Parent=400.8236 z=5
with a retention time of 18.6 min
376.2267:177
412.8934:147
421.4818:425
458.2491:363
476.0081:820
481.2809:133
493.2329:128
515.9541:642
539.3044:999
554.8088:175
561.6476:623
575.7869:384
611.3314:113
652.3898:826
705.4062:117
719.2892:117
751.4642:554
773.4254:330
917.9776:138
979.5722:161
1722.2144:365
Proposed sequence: VAFHHATKEEVVIHNIR 99%
Molecular formula: C90H142N28O24 | Precursor error: +3.2 ppm | Matched intensity: 66% | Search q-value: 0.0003 | Order not fixed by the main ion series: V1-F3, H5-K8, H14-R17
Marked peaks:
376.2267:177 = y6++
412.8934:147 = unknown
421.4818:425 = unknown
458.2491:363 = unknown
476.0081:820 = unknown
481.2809:133 = y8-H2O++
493.2329:128 = int(AFHH)
515.9541:642 = y13+++
539.3044:999 = y4
554.8088:175 = y9++
561.6476:623 = y14+++
575.7869:384 = b10++
611.3314:113 = unknown
652.3898:826 = y5
705.4062:117 = unknown
719.2892:117 = unknown
751.4642:554 = y6
773.4254:330 = y13++
917.9776:138 = unknown
979.5722:161 = y8
1722.2144:365 = unknown

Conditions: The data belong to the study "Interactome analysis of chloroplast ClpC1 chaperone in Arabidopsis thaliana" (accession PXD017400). Sample species: Arabidopsis thaliana. The sample: material: rosette leaf, StrepTactin affinity eluate. The protease here was trypsin. Recorded on Q Exactive.